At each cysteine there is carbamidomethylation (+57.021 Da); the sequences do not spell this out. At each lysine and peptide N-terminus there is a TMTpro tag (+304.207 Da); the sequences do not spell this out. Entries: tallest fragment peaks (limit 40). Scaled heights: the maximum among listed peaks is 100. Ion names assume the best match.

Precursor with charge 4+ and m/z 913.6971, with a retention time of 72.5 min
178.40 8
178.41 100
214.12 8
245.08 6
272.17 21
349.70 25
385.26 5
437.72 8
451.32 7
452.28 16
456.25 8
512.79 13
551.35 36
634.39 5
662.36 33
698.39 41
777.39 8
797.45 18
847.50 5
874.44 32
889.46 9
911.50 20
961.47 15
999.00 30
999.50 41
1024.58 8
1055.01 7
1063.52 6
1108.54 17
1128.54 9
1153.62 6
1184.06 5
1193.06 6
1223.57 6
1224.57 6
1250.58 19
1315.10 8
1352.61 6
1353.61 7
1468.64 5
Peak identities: y15(2+)+i = 999.50, b3 = 698.39, b2 = 551.35, y6 = 662.36, y8 = 874.44, y15(2+) = 999.00, y2 = 272.17, b5 = 911.50, b4 = 797.45, y10 = 1108.54, b1 = 452.28, y9 = 961.47, int(PKDED) = 889.46, int(VN) = 214.12, y7 = 777.39, y8(2+) = 437.72, b6 = 1024.58, y12+i = 1353.61, y16-17(2+) = 1055.01, y11+i = 1224.57, y16(2+) = 1063.52, y12 = 1352.61, int(ED) = 245.08, y11 = 1223.57, b7 = 1153.62, y3 = 385.26, b5-64 = 847.50, b3-64 = 634.39, y18-17(2+) = 1184.06
First choice: FVM[Oxidation]VNLEDEEEPKDEDFSPDGGYIPR
ID confidence: 99%
Mods: oxidation on M3
Error: +0.3 ppm
Explained intensity: 67%
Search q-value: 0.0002
Protein's organism: Homo sapiens
Measured neutral mass: 3650.759 Da
Specificity: one end was not made by the enzyme
Order not shown by the fragments: D8-E10, P12-D14, G21-Y23, P25-R26

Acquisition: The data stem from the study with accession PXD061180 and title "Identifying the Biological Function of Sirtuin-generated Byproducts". The sample was obtained from Homo sapiens. HCT116 NP-40 lysates treated 30 min with 1 mM metabolite or water, heated 48-58 °C, soluble fraction pooled, SP3 trypsin/LysC digestion, TMTpro labelling, basic RP fractionation (12 fractions), nanoLC-MS/MS on Orbitrap Fusion Lumos, HCD MS2. Protein digestion was performed with trypsin. MS2 spectra: HCD, acquired on Orbitrap Fusion Lumos.